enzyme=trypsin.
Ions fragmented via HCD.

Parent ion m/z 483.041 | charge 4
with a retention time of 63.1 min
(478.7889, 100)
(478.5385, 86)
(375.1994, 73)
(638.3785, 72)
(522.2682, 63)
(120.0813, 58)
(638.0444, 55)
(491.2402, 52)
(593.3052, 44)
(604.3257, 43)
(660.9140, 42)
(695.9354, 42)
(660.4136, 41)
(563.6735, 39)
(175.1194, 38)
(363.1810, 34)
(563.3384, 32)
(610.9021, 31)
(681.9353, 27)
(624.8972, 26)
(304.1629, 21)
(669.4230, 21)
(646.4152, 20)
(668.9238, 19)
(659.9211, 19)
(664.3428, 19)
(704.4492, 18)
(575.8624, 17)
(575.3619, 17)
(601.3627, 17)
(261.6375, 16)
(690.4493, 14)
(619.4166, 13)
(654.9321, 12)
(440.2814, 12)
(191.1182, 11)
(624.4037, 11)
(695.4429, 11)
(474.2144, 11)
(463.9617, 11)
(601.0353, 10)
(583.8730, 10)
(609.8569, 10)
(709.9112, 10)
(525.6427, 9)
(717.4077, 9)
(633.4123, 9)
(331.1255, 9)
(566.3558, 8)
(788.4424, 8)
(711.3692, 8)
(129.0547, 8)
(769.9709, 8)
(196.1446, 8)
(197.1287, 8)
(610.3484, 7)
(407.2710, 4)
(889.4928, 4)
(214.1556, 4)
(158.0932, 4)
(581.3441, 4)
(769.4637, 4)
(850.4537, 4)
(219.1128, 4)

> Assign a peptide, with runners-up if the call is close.
QILRSLVRLSVAAFAER [99%]

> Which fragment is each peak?
imm F (120.0813), y1-NH3 (158.0932), y1 (175.1194), int(AF-CO) (191.1182), a2 (214.1556), int(AF) (219.1128), y4^2+ (261.6375), y2 (304.1629), y3 (375.1994), precursor-H2O^4+ (478.5385), precursor-NH3^4+ (478.7889), y4 (522.2682), y14^3+ (525.6427), y15^3+ (563.3384), y15^3+ iso1 (563.6735), b10-NH3^2+ (575.3619), b10-NH3^2+ iso1 (575.8624), b5-NH3 (581.3441), b10^2+ (583.8730), y5 (593.3052), y16^3+ (601.0353), y11^2+ (609.8569), b11-H2O^2+ (624.4037), b11-NH3^2+ (624.8972), b11^2+ (633.4123), b12-H2O^2+ (659.9211), b12-NH3^2+ (660.4136), b12-NH3^2+ iso1 (660.9140), y6 (664.3428), b12^2+ (668.9238), b12^2+ iso1 (669.4230), b13-H2O^2+ (695.4429), b13-NH3^2+ (695.9354), b13^2+ (704.4492), y13^2+ (709.9112), b14-NH3^2+ (769.4637)

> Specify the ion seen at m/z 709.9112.
The ion y13^2+ accounts for m/z 709.9112: the last 13 residues (SLVRLSVAAFAER), charge 2+.

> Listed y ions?
y1, y2, y3, y4, y5, y6, y11, y13, y14, y15 and y16.

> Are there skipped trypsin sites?
Yes: after R4 and R8 (2 in all).